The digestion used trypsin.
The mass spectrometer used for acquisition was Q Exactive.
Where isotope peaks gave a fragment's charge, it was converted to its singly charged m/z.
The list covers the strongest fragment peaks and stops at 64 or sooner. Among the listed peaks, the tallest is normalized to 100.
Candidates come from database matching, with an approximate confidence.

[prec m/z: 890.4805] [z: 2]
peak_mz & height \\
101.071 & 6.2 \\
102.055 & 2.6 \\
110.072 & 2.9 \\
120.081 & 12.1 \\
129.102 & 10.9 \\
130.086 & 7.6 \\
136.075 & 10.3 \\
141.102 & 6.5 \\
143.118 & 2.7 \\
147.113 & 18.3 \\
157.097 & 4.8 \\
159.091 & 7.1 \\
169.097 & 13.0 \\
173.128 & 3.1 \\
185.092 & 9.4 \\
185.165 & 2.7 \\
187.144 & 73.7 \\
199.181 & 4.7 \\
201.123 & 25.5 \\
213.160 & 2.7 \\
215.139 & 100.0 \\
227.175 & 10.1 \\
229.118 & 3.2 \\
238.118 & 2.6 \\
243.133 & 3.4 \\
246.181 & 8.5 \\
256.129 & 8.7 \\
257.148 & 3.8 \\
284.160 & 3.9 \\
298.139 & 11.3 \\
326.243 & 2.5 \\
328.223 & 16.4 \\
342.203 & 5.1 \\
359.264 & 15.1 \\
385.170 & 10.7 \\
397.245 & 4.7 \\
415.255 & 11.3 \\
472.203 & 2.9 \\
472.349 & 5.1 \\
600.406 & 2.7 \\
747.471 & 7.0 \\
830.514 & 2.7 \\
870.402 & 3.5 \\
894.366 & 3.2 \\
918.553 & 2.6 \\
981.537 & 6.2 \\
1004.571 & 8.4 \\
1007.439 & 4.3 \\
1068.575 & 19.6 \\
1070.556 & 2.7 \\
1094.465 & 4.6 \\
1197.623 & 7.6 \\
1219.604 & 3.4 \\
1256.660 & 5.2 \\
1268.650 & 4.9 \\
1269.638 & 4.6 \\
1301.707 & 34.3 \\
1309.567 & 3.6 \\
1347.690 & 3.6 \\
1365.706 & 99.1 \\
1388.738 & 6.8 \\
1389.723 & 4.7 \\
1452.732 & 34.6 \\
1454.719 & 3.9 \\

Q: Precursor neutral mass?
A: Take the m/z, subtract 1.00728, multiply what remains by 2, and you get 1778.946 Da.

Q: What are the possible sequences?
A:
1. TLISPAESSM(+15.99)FQILVK, 0.99

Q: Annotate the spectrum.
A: [(101.071, "imm. Q"), (102.055, "imm. E"), (120.081, "imm. F"), (129.102, "y1-18"), (130.086, "y1-17"), (141.102, "int(PA-28)"), (147.113, "y1"), (157.097, "int(SP-28)"), (169.097, "int(PA)"), (173.128, "int(IS-28)"), (185.092, "int(SP)"), (185.165, "int(LV-28)"), (187.144, "a2"), (199.181, "int(LI-28)"), (201.123, "int(IS)"), (213.160, "int(LV)"), (215.139, "b2"), (227.175, "int(LI)"), (238.118, "int(SPA-18)"), (246.181, "y2"), (256.129, "int(SPA)"), (298.139, "int(PAE)"), (326.243, "int(ILV)"), (328.223, "b3"), (359.264, "y3"), (385.170, "int(SPAE)"), (397.245, "b4-18"), (415.255, "b4"), (472.203, "int(PAESS)"), (472.349, "y4"), (600.406, "y5"), (747.471, "y6"), (830.514, "y7-64"), (981.537, "y8"), (1004.571, "y9-64"), (1068.575, "y9"), (1197.623, "y10"), (1268.650, "y11"), (1301.707, "y12-64"), (1347.690, "y12-18"), (1365.706, "y12"), (1388.738, "y13-64"), (1452.732, "y13")]

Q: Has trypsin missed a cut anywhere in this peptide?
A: No missed cleavages.

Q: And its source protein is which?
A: Periostin (postnb, A0A0R4IS83), residues 490 to 505.

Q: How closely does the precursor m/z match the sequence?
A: The calculated value is m/z 890.4817, and the resulting error is -1.3 ppm.

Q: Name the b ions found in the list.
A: b2, b3 and b4.